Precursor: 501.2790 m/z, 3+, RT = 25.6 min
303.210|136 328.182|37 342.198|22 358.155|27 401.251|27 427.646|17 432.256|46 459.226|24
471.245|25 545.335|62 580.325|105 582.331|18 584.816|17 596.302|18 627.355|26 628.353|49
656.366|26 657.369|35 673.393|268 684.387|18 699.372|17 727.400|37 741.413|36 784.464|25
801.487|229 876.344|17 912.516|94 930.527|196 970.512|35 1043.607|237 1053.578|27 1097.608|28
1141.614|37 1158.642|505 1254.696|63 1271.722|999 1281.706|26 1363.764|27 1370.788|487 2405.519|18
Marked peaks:
303.210,y2
432.256,y3
545.335,y4
673.393,y5
801.487,y6
401.251,y6 2+
930.527,y7
1043.607,y8
1158.642,y9
1271.722,y10
1370.788,y11
459.226,b4
656.366,y5-NH3
784.464,y6-NH3
912.516,y7-H2O
1141.614,y9-NH3
1254.696,y10-NH3
627.355,y10-H2O 2+
328.182,int(VID)
342.198,int(IDL)
358.155,int(DLE)
471.245,int(IDLE)
Peptide: MVIDLEKQIEKR
Estimated confidence: firm, 99%
Mods: none; Molecular formula: C65H116N18O20S; Calculated monoisotopic mass: 1500.8334 Da; Precursor mass error: -12.1 ppm; Matched intensity: 87%; Source protein: Pre-mRNA-splicing factor SYF2 (SYF2, O95926); Location: 182-193; Organism: Homo sapiens; Measured neutral mass: 1500.815 Da; Order taken from the database: K11-R12

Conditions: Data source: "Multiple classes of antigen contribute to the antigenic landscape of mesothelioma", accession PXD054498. Material from Homo sapiens was analysed. Recorded for this sample: material: pleural effusion cells; clinical group: epithelioid malignant pleural mesothelioma; extract: HLA class I peptides (W6/32 immunoprecipitation). Measurement was carried out with no protease digestion. These spectra were measured on Bruker Daltonics timsTOF series.